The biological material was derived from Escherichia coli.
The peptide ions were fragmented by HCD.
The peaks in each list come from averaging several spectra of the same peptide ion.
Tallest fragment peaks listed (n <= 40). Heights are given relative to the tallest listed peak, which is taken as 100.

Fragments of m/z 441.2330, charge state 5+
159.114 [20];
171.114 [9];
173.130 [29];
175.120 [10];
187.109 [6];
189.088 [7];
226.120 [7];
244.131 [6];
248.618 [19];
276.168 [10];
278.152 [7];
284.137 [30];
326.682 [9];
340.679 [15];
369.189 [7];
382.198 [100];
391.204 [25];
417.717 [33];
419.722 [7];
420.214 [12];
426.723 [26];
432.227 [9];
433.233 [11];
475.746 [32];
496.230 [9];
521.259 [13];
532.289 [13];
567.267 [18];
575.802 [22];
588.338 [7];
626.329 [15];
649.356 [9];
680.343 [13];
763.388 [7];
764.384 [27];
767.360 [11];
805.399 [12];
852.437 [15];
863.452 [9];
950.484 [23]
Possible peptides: {"RSHDALTAVTSLSVDKTSGEK": 0.99}
Mods: none
Calculated mass: 2201.1288 Da
Bonds covered: 14 of 20
Protein match: Large ribosomal subunit protein bL32 (rpmF, P0A7N4)
Organism: Escherichia coli
Residues the ladder does not order: R1-D4, S18-K21
Ion assignments:
159.114 [20] [internal SV-CO];
171.114 [9] [internal AV];
173.130 [29] [unassigned];
175.120 [10] [unassigned];
187.109 [6] [internal SV];
189.088 [7] [internal TS];
226.120 [7] [unassigned];
244.131 [6] [internal DK];
248.618 [19] [b4++];
276.168 [10] [unassigned];
278.152 [7] [unassigned];
284.137 [30] [b5++];
326.682 [9] [unassigned];
340.679 [15] [b6++];
369.189 [7] [unassigned];
382.198 [100] [b7-H2O++];
391.204 [25] [b7++];
417.717 [33] [b8-H2O++];
419.722 [7] [unassigned];
420.214 [12] [y4];
426.723 [26] [b8++];
432.227 [9] [y8++];
433.233 [11] [unassigned];
475.746 [32] [y9++];
496.230 [9] [b4];
521.259 [13] [y5];
532.289 [13] [y10++];
567.267 [18] [b5];
575.802 [22] [y11++];
588.338 [7] [unassigned];
626.329 [15] [y12++];
649.356 [9] [y6];
680.343 [13] [unassigned];
763.388 [7] [b7-H2O];
764.384 [27] [y7];
767.360 [11] [unassigned];
805.399 [12] [unassigned];
852.437 [15] [b8];
863.452 [9] [y8];
950.484 [23] [y9]